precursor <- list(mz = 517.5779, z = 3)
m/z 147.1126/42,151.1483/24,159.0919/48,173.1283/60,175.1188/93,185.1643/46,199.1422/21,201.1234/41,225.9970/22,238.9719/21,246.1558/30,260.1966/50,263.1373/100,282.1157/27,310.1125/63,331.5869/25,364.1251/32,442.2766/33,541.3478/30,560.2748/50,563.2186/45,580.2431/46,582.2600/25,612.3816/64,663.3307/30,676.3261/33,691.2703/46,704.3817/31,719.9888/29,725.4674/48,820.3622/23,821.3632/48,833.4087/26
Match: [Gln->pyro-Glu]-QDHAQQLATAAEER (0.90)
Elemental formula: C63H99N21O25 | Precursor error: -0.1 ppm | Bond coverage: 5 of 13 | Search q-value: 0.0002 | Protein: Nuclear mitotic apparatus protein 1 (NUMA1, Q14980) | Organism: Homo sapiens | Neutral mass: 1549.712 Da | Order not fixed by the main ion series: Q1-H3, A4-Q5, L7-A8, T9-E13
Interpreted peaks: y(1) 175.1188, b(6) 691.2703, b(5) 563.2186, y(6) 676.3261, b(3) 364.1251, b(5)++ 282.1157

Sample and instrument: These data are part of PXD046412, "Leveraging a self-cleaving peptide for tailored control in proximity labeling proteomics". Species sampled: Homo sapiens. The sample: material: cells; extract: streptavidin pull-down of biotinylated proteins. The peptides result from digestion with trypsin. MS used: Q Exactive HF. The software merged each recognised isotope cluster into one peak at charge 1.